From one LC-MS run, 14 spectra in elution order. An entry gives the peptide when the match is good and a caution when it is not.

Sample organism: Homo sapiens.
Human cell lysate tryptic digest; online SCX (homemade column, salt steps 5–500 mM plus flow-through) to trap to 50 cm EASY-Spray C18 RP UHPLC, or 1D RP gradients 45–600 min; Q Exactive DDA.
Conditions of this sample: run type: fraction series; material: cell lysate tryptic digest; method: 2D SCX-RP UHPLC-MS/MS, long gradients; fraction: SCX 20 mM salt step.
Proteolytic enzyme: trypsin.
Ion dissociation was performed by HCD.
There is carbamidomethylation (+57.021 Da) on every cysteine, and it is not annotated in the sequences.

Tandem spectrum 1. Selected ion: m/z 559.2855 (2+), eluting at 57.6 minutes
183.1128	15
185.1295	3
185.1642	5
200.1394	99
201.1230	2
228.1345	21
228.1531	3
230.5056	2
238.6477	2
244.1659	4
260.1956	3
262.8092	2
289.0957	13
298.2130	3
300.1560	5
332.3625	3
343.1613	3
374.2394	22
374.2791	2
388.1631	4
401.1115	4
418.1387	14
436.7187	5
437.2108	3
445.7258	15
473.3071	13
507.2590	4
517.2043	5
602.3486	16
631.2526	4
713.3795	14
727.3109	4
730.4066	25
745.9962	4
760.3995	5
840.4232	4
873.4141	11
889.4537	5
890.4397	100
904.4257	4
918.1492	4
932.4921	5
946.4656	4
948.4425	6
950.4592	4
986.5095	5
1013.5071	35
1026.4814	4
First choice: NICQQ[+0.9840]VNIK, very high
Modified residues: deamidation on Q5
Residues the ladder does not order: N1-I2, I8-K9
Assignments:
* 890.4397 = y7
* 200.1394 = a2
* 730.4066 = y6
* 374.2394 = y3
* 228.1345 = b2
* 602.3486 = y5
* 445.7258 = y7²⁺
* 713.3795 = y6-NH3
* 418.1387 = int. CQQ[+0.9840]
* 473.3071 = y4
* 289.0957 = int. CQ
* 873.4141 = y7-NH3
* 517.2043 = int. CQQ[+0.9840]V
* 727.3109 = b6-NH3
* 388.1631 = b3
* 437.2108 = y7-NH3²⁺
* 343.1613 = int. Q[+0.9840]VN
* 260.1956 = y2

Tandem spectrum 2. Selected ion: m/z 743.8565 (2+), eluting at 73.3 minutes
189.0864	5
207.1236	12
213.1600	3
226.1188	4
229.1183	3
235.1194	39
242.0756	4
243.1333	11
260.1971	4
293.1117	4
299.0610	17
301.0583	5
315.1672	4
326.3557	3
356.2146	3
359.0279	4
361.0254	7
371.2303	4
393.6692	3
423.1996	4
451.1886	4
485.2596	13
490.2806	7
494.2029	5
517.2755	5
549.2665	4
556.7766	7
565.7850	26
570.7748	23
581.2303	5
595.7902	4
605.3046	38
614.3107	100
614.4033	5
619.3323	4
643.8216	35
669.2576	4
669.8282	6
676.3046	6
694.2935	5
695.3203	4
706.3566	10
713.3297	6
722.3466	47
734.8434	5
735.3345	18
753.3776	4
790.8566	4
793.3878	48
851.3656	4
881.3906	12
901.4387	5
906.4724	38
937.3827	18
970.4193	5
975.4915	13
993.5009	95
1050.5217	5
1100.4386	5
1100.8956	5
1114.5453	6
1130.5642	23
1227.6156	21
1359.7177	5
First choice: [+43.0058]-SEPHSLSSEALMR, very high
Modified residues: carbamylation on the N-terminus
Residues the ladder does not order: S1-E2, S8-E9, A10-R13
Assignments:
* 614.3107 = y11²⁺
* 993.5009 = y9
* 793.3878 = y7
* 235.1194 = int. PH
* 906.4724 = y8
* 605.3046 = y11-H2O²⁺
* 565.7850 = y10²⁺
* 1130.5642 = y10
* 1227.6156 = y11
* 735.3345 = precursor-NH3²⁺
* 975.4915 = y9-H2O
* 207.1236 = int. PH-CO
* 706.3566 = y6
* 490.2806 = y4
* 556.7766 = y10-H2O²⁺
* 669.8282 = y12-H2O²⁺
* 676.3046 = b6-H2O
* 581.2303 = b5
* 494.2029 = b4
* 734.8434 = precursor-H2O²⁺
* 242.0756 = b2-H2O

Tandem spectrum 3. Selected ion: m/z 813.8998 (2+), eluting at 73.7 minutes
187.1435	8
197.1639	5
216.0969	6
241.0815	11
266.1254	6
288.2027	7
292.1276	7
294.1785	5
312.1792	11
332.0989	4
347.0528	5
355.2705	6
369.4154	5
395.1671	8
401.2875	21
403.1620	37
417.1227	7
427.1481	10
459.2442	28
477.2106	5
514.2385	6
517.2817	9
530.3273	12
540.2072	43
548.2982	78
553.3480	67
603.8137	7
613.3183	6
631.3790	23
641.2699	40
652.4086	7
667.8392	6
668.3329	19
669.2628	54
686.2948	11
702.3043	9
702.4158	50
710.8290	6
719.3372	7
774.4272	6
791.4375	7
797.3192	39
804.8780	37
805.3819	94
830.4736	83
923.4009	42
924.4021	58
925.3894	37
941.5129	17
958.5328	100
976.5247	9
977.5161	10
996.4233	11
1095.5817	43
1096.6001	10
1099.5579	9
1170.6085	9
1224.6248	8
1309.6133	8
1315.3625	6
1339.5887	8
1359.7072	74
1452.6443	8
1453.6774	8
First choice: [-17.0265]-QYQEHQQATELLR, very high
Modified residues: cyclisation to pyroglutamate on the N-terminus
Residues the ladder does not order: Q1-Q3, L12-R13
Assignments:
* 958.5328 = y8
* 805.3819 = precursor-NH3²⁺
* 830.4736 = y7
* 548.2982 = y9²⁺
* 669.2628 = b5
* 702.4158 = y6
* 1095.5817 = y9
* 641.2699 = a5
* 797.3192 = b6
* 925.3894 = b7
* 403.1620 = b3
* 631.3790 = y5
* 401.2875 = y3
* 668.3329 = y11-NH3²⁺
* 941.5129 = y8-NH3
* 530.3273 = y4
* 996.4233 = b8
* 1224.6248 = y10
* 1339.5887 = b11
* 395.1671 = int. QEH
* 288.2027 = y2
* 292.1276 = int. YQ
* 603.8137 = y10-H2O²⁺
* 266.1254 = int. HQ
* 667.8392 = y11-H2O²⁺

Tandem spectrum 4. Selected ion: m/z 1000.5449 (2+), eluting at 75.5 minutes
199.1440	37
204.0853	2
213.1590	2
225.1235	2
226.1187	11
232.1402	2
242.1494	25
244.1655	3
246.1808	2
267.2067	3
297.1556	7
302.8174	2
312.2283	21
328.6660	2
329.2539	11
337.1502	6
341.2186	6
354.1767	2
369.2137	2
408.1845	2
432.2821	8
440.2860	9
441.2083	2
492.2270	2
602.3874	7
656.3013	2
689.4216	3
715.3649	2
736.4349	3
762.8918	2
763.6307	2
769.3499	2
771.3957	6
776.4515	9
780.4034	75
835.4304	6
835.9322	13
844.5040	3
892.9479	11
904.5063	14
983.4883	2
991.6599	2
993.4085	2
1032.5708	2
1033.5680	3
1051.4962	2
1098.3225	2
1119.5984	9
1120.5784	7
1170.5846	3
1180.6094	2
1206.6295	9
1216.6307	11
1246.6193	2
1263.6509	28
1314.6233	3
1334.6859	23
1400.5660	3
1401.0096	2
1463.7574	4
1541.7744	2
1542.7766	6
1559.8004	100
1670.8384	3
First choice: VVLQPQAGSSQGASSGLSVVK picked at isotope +1, high
Modified residues: none
Residues the ladder does not order: P5-Q6, G12-A13, G16-L17, S18-V19, V20-K21
Assignments:
* 1559.8004 = y17
* 780.4034 = y17²⁺
* 199.1440 = b2
* 1263.6509 = y14
* 242.1494 = int. LQ
* 1334.6859 = y15
* 312.2283 = b3
* 904.5063 = y10
* 835.9322 = y18-H2O²⁺ 13C
* 226.1187 = int. QP
* 1206.6295 = y13
* 440.2860 = b4
* 776.4515 = y8
* 1119.5984 = y12
* 432.2821 = y4
* 297.1556 = int. PQA
* 602.3874 = y6
* 341.2186 = int. VLQ
* 771.3957 = y17-H2O²⁺
* 835.4304 = y18-H2O²⁺
* 1542.7766 = y17-NH3
* 736.4349 = b7
* 1033.5680 = y11 13C
* 1670.8384 = y18-NH3
* 689.4216 = y7
* 246.1808 = y2
* 441.2083 = int. PQAGS
* 1032.5708 = y11
* 354.1767 = int. QPQ
* 1246.6193 = y14-NH3
* 213.1590 = int. VL

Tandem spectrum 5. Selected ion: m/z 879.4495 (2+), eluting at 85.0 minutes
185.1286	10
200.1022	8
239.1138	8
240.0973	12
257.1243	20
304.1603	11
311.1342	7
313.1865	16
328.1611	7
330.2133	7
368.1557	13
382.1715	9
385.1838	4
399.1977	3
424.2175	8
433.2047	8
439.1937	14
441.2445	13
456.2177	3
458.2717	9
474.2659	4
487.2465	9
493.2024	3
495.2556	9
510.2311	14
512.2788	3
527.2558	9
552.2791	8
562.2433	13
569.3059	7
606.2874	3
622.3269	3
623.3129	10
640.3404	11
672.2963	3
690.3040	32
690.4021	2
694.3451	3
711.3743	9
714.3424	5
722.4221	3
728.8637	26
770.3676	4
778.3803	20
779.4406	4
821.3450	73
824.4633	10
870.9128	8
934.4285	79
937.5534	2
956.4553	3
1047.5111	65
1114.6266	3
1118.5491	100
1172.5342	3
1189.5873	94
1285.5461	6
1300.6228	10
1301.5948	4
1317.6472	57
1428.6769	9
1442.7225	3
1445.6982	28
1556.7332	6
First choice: LAQQQAALLMQQ[+0.9840]EER, high
Modified residues: deamidation on Q12
Residues the ladder does not order: L1-A2, E14-R15
Assignments:
* 1118.5491 = y9
* 1189.5873 = y10
* 934.4285 = y7
* 821.3450 = y6
* 1047.5111 = y8
* 1317.6472 = y11
* 690.3040 = y5
* 1445.6982 = y12
* 257.1243 = int. QQ
* 778.3803 = y13-H2O²⁺
* 313.1865 = b3
* 562.2433 = y4
* 441.2445 = b4
* 304.1603 = y2
* 640.3404 = b6
* 1300.6228 = y11-NH3
* 623.3129 = b6-NH3
* 824.4633 = b8
* 185.1286 = b2
* 1428.6769 = y12-NH3
* 711.3743 = b7
* 200.1022 = int. AQ
* 424.2175 = b4-NH3
* 433.2047 = y3
* 552.2791 = b5-NH3
* 569.3059 = b5
* 328.1611 = int. AQQ
* 1556.7332 = y13-NH3
* 714.3424 = y12-H2O²⁺
* 385.1838 = int. QQQ
* 672.2963 = y5-H2O
* 456.2177 = int. AQQQ
* 694.3451 = b7-NH3
* 622.3269 = b6-H2O
* 399.1977 = int. QQAA
* 937.5534 = b9

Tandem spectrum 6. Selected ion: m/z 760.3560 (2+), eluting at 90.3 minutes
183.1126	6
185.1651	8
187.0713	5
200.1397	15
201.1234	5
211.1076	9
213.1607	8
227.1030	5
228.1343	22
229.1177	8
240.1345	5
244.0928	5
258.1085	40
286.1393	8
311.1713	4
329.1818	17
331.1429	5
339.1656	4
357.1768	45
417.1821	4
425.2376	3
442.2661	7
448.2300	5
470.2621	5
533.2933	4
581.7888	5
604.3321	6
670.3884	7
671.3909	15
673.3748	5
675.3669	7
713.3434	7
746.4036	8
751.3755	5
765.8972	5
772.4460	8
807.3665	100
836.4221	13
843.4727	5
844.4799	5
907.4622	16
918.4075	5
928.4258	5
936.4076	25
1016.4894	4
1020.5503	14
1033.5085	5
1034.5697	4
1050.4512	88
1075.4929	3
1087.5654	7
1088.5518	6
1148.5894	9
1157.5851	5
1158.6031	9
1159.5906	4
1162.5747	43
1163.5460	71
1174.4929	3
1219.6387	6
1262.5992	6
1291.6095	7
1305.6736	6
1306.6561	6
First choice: AGEVINQ[+0.9840]PMMMAAR, high
Modified residues: deamidation on Q7
Residues the ladder does not order: A1-E3, P8-M10, M11-R14
Assignments:
* 807.3665 = y7
* 1050.4512 = y9
* 1163.5460 = y10
* 357.1768 = b4
* 258.1085 = b3
* 936.4076 = y8
* 228.1343 = int. IN
* 329.1818 = a4
* 200.1397 = int. IN-CO
* 211.1076 = int. EV-H2O
* 213.1607 = int. VI
* 286.1393 = int. GEV
* 229.1177 = int. EV
* 185.1651 = int. VI-CO
* 713.3434 = b7
* 442.2661 = a5
* 1262.5992 = y11
* 244.0928 = int. NQ[+0.9840]
* 187.0713 = int. GE
* 201.1234 = int. EV-CO
* 470.2621 = b5
* 227.1030 = int. Q[+0.9840]P
* 448.2300 = y4
* 339.1656 = b4-H2O

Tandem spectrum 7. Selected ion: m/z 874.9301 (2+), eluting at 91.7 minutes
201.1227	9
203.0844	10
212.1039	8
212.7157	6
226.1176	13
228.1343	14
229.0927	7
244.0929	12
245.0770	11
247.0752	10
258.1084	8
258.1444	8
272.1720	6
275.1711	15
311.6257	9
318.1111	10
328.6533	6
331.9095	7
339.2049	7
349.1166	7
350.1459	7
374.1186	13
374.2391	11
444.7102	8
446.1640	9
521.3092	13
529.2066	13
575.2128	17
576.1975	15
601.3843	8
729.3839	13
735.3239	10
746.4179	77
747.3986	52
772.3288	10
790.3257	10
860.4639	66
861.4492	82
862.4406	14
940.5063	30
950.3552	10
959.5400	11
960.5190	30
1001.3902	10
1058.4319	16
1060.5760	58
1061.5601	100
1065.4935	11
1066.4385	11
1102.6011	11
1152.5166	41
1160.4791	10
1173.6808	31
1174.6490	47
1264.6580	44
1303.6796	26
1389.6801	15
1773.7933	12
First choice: AMDQEITVN[+0.9840]PQFVQK, moderate; or AMDQEITVNPQ[+0.9840]FVQK, very low
Assignments (top candidate):
* 1061.5601 = y9
* 861.4492 = y7
* 746.4179 = y6
* 1174.6490 = y10
* 960.5190 = y8
* 1303.6796 = y11
* 575.2128 = b5
* 275.1711 = y2
* 228.1343 = int. VQ
* 226.1176 = int. PQ
* 521.3092 = y4
* 729.3839 = y6-NH3
* 244.0929 = int. DQ
* 374.2391 = y3
* 203.0844 = b2
* 318.1111 = b3
* 247.0752 = int. MD
* 201.1227 = int. TV
* 258.1444 = y2-NH3
* 258.1084 = int. QE

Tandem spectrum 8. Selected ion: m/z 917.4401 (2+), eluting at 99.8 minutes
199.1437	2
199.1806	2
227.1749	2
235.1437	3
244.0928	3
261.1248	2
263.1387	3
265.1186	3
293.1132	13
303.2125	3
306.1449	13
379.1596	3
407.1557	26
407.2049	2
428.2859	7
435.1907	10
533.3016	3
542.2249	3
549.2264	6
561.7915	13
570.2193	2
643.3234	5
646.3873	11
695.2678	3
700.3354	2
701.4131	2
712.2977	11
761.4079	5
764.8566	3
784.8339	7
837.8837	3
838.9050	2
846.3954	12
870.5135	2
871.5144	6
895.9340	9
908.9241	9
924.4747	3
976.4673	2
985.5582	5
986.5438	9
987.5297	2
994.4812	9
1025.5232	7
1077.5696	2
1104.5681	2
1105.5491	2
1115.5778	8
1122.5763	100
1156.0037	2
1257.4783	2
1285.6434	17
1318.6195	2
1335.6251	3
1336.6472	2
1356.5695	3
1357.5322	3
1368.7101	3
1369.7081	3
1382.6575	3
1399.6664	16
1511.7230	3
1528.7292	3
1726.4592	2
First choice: [+43.0058]-VYENYPTYDLTERK, very high
Modified residues: carbamylation on the N-terminus
Residues the ladder does not order: T11-E12, R13-K14
Assignments:
* 1122.5763 = y9
* 407.1557 = int. YEN
* 1285.6434 = y10
* 1399.6664 = y11
* 306.1449 = b2
* 293.1132 = int. YE
* 561.7915 = y9²⁺
* 846.3954 = y13²⁺
* 646.3873 = y5
* 712.2977 = b5
* 435.1907 = b3
* 908.9241 = precursor-NH3²⁺
* 1025.5232 = y8
* 549.2264 = b4
* 643.3234 = y10²⁺
* 761.4079 = y6
* 837.8837 = y13-NH3²⁺
* 695.2678 = b5-NH3
* 533.3016 = y4
* 1528.7292 = y12
* 244.0928 = int. EN
* 764.8566 = y12²⁺
* 924.4747 = y7
* 1511.7230 = y12-NH3
* 303.2125 = y2
* 265.1186 = int. TY
* 1382.6575 = y11-NH3
* 570.2193 = int. YENY
* 1104.5681 = y9-H2O
* 700.3354 = y11²⁺
* 1105.5491 = y9-NH3
* 261.1248 = int. YP

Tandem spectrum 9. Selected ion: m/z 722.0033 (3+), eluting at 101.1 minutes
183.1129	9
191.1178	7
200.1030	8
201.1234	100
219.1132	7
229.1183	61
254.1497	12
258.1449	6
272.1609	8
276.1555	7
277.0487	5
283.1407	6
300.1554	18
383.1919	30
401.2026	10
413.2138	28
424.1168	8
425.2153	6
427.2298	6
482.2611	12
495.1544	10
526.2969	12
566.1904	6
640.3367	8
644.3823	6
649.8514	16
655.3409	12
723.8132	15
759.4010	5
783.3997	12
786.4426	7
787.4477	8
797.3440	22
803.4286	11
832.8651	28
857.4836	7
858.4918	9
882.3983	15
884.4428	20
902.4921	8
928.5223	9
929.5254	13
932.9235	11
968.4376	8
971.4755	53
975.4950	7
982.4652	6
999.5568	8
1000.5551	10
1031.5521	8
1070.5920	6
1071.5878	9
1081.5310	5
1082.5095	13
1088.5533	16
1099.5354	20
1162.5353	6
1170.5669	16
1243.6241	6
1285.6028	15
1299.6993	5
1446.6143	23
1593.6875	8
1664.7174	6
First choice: DLATVAFCDAQ[+0.9840]STQEIHEK, very high
Modified residues: deamidation on Q11
Residues the ladder does not order: D1-L2, C8-Q11, E18-K19
Assignments:
* 201.1234 = a2
* 229.1183 = b2
* 971.4755 = y8
* 383.1919 = b4-H2O
* 413.2138 = y3
* 832.8651 = y14²⁺
* 1446.6143 = y12
* 797.3440 = y13²⁺
* 884.4428 = y7
* 300.1554 = b3
* 723.8132 = y12²⁺
* 882.3983 = y15²⁺
* 1082.5095 = y9-H2O
* 783.3997 = y6
* 482.2611 = b5-H2O
* 655.3409 = y5
* 526.2969 = y4
* 932.9235 = y16²⁺
* 401.2026 = b4
* 968.4376 = y17²⁺
* 272.1609 = a3
* 1593.6875 = y13
* 191.1178 = int. AF-CO
* 276.1555 = y2
* 219.1132 = int. AF
* 1664.7174 = y14
* 258.1449 = y2-H2O

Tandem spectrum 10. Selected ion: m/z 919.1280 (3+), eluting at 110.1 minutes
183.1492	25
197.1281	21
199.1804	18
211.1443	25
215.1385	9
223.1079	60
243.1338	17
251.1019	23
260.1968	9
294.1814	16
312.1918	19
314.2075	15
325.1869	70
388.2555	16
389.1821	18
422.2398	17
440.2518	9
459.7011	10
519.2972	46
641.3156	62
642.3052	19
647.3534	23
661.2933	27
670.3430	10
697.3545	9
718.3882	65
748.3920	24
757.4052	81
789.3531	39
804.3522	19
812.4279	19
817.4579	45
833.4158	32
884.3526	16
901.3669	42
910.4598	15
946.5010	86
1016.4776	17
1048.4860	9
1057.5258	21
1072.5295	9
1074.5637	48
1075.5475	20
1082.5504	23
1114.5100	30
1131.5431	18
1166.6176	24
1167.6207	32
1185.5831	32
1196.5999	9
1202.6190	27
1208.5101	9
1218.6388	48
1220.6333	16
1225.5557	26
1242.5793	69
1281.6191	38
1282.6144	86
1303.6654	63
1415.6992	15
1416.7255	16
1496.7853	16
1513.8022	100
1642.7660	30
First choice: NPSTNFQEPVQPLTQQQ[+0.9840]VAQMQLK, very high
Modified residues: deamidation on Q17
Residues the ladder does not order: N1-F6, E8-V10, P12-L13, L23-K24
Assignments:
* 1513.8022 = y13
* 946.5010 = y8
* 757.4052 = y13²⁺
* 325.1869 = int. PVQ
* 1242.5793 = b11
* 718.3882 = y6
* 1303.6654 = y11
* 1074.5637 = y9
* 519.2972 = y4
* 817.4579 = y7
* 901.3669 = b8-NH3
* 789.3531 = b7
* 1185.5831 = y10-NH3
* 1114.5100 = b10
* 661.2933 = b6
* 1202.6190 = y10
* 1225.5557 = b11-NH3
* 211.1443 = int. PL
* 183.1492 = int. PL-CO
* 647.3534 = y5
* 197.1281 = int. PV
* 1057.5258 = y9-NH3
* 312.1918 = int. PLT
* 812.4279 = y14-H2O²⁺
* 422.2398 = int. PVQP
* 388.2555 = y3
* 294.1814 = int. PLT-H2O
* 1496.7853 = y13-NH3
* 440.2518 = int. QPLT
* 215.1385 = int. LT
* 260.1968 = y2
* 697.3545 = int. PLTQQQ[+0.9840]

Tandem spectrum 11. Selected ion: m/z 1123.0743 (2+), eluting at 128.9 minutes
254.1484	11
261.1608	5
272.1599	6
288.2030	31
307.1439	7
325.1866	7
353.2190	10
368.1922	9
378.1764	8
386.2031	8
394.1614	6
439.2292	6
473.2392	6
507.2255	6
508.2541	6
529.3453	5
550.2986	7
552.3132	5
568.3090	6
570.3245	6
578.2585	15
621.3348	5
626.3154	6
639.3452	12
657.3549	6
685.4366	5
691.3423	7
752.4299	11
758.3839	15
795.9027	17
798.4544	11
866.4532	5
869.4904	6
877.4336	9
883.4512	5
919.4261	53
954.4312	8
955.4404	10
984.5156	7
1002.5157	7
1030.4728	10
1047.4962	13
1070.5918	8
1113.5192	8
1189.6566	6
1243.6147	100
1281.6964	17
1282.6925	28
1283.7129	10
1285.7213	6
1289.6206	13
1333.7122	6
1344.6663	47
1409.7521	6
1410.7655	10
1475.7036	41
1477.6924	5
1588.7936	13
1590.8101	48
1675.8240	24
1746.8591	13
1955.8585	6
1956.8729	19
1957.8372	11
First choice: ALSVQASLMTPVQPMLAEACK, very high
Modified residues: only the fixed ones
Residues the ladder does not order: A1-S3, V4-Q5, P11-V12, P14-M15, C20-K21
Assignments:
* 1243.6147 = y11
* 919.4261 = y8
* 1344.6663 = y12
* 1475.7036 = y13
* 1675.8240 = y15
* 578.2585 = y5
* 1588.7936 = y14
* 1746.8591 = y16
* 1047.4962 = y9
* 639.3452 = b7-H2O
* 254.1484 = b3-H2O
* 752.4299 = b8-H2O
* 353.2190 = b4-H2O
* 1030.4728 = y9-NH3
* 378.1764 = y3
* 386.2031 = int. SVQA
* 984.5156 = b10-H2O
* 325.1866 = int. PVQ
* 307.1439 = y2
* 691.3423 = y6
* 657.3549 = b7
* 507.2255 = y4
* 570.3245 = b6
* 272.1599 = b3
* 552.3132 = b6-H2O

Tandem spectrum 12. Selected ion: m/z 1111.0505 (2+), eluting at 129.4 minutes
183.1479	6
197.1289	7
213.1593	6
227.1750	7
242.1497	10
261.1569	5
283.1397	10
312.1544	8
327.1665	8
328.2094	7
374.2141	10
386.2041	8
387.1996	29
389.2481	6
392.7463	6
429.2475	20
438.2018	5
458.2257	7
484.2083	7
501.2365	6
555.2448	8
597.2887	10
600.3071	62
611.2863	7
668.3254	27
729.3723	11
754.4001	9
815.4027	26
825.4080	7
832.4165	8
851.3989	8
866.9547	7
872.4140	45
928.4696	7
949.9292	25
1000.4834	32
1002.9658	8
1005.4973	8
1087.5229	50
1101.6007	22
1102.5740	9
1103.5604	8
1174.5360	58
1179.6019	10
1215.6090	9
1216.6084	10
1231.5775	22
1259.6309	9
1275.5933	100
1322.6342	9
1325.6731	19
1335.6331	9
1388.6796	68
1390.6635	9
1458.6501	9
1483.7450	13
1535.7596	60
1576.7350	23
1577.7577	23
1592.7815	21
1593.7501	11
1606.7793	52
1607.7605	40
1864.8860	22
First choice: GNSELLAFLTSSGAGSQPEAQR picked at isotope +1, high
Modified residues: none
Residues the ladder does not order: G1-L5, G13-A14, S16-Q17, P18-E19, A20-R22
Assignments:
* 1275.5933 = y13
* 1388.6796 = y14
* 600.3071 = y5
* 1535.7596 = y15
* 1174.5360 = y12
* 1606.7793 = y16
* 1087.5229 = y11
* 872.4140 = y8
* 1000.4834 = y10
* 668.3254 = b7-NH3
* 815.4027 = y7
* 374.2141 = y3
* 597.2887 = b6-NH3
* 1259.6309 = b13-H2O
* 832.4165 = b8
* 928.4696 = b9-NH3
* 227.1750 = int. LL
* 484.2083 = b5-NH3
* 501.2365 = b5

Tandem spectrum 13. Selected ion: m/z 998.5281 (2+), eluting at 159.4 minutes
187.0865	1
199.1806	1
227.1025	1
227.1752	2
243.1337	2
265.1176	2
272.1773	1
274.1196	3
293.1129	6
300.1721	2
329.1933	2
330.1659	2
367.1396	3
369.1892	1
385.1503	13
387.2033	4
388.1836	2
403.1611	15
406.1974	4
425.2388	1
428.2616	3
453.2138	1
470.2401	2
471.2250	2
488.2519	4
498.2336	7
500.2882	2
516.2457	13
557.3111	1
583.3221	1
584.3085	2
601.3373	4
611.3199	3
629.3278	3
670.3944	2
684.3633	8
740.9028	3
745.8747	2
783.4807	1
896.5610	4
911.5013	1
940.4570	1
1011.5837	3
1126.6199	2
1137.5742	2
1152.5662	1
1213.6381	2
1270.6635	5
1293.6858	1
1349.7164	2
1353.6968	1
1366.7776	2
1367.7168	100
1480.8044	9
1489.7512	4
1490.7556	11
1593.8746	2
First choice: ESWLLPGSN[+0.9840]DLLLEVGPR, very high
Modified residues: deamidation on N9
Residues the ladder does not order: E1-W3, G16-R18
Assignments:
* 1367.7168 = y13
* 403.1611 = b3
* 385.1503 = b3-H2O
* 516.2457 = b4
* 1480.8044 = y14
* 684.3633 = y13²⁺
* 498.2336 = b4-H2O
* 1270.6635 = y12
* 488.2519 = a4
* 896.5610 = y8
* 387.2033 = int. SWL
* 601.3373 = a5
* 1011.5837 = y9
* 611.3199 = b5-H2O
* 629.3278 = b5
* 740.9028 = y14²⁺
* 274.1196 = int. SW
* 428.2616 = y4
* 329.1933 = y3
* 300.1721 = int. WL
* 1213.6381 = y11
* 500.2882 = int. SWLL
* 1593.8746 = y15
* 1349.7164 = y13-H2O
* 670.3944 = y6
* 1126.6199 = y10
* 243.1337 = int. LE
* 227.1752 = int. LL
* 272.1773 = int. WL-CO
* 557.3111 = y5
* 369.1892 = int. SWL-H2O
* 783.4807 = y7
* 199.1806 = int. LL-CO

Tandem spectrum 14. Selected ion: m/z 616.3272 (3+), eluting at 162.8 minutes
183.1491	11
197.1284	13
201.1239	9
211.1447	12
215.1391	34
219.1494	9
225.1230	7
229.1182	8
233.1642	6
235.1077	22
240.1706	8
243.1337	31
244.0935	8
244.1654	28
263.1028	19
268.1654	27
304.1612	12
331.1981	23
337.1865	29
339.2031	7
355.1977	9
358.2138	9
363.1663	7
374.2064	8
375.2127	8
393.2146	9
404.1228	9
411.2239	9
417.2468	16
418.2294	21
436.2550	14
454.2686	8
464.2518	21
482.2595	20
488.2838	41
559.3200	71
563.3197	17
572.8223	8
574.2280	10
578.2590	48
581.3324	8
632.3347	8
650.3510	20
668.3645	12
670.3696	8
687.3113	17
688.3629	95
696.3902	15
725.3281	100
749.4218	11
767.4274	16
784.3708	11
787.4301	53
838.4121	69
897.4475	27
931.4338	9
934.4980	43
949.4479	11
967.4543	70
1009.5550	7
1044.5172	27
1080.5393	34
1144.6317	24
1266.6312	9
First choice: ELAPAVSVLQ[+0.9840]LFCSSPK, very high
Modified residues: deamidation on Q10
Residues the ladder does not order: E1-L2, A3-P4, P16-K17
Assignments:
* 725.3281 = y6
* 967.4543 = y8
* 838.4121 = y7
* 578.2590 = y5
* 1080.5393 = y9
* 215.1391 = a2
* 243.1337 = b2
* 244.1654 = y2
* 268.1654 = int. PAV
* 331.1981 = y3
* 464.2518 = b5-H2O
* 418.2294 = y4
* 482.2595 = b5
* 650.3510 = b7-H2O
* 563.3197 = b6-H2O
* 767.4274 = b8
* 668.3645 = b7
* 749.4218 = b8-H2O
* 949.4479 = y8-H2O
* 355.1977 = int. PAVS
* 393.2146 = b4-H2O
* 411.2239 = b4
* 1266.6312 = y11
* 581.3324 = b6
* 454.2686 = a5
* 1009.5550 = b10
* 363.1663 = y6²⁺
* 339.2031 = int. APAV
* 225.1230 = b2-H2O